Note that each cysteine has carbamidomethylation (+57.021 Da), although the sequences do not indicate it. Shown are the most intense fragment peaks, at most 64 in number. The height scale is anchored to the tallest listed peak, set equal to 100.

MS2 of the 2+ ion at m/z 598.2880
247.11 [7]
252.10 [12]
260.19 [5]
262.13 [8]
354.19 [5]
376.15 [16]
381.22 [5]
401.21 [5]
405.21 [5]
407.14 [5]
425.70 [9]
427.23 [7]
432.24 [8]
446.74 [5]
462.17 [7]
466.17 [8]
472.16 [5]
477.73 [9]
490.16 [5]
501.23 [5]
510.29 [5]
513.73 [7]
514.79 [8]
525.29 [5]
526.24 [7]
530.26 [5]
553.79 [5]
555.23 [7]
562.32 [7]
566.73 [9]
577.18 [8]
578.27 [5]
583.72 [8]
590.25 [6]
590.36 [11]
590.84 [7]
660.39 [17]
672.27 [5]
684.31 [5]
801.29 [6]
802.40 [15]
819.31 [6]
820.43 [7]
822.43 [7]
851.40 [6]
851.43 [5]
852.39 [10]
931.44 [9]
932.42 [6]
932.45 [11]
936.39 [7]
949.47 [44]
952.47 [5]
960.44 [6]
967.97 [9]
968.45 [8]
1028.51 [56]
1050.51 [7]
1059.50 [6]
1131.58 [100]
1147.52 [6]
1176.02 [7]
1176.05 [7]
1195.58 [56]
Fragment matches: 260.19 y2 | 660.39 y6 | 820.43 y7 | 949.47 y8 | 247.11 b2 | 376.15 b3 | 936.39 b8 | 802.40 y7-H2O | 931.44 y8-H2O | 932.45 y8-NH3 | 819.31 b7-H2O | 462.17 int(CAET)
Sequence: M[Oxidation]VECAETVLK (prob. 0.90)
Elemental formula: C49H86N12O18S2
Calculated mass: 1194.5624 Da
Precursor error: -0.8 ppm
Share of listed intensity explained: 22%
Bond coverage: 4 of 9
Protein match: Serine--tRNA ligase (serS, B8GX53)
Taxon: Caulobacter vibrioides

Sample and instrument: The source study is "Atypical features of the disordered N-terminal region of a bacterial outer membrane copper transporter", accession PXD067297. Sampled organism(s): Caulobacter vibrioides NA1000. Recorded for this sample: strain: NA1000; medium: PYE. Protein cleavage by trypsin. The instrument was timsTOF Pro.